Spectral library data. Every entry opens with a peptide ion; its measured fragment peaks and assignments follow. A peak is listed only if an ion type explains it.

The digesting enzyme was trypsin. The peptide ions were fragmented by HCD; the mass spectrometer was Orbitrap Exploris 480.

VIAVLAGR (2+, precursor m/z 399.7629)
mz[586.367] = 999 y6
mz[185.165] = 707 a2
mz[213.159] = 254 b2
mz[515.330] = 191 y5
mz[416.261] = 186 y4
mz[284.196] = 135 b3
mz[699.445] = 82 y7
mz[303.177] = 73 y3
mz[175.118] = 61 y1
P(correct): 99%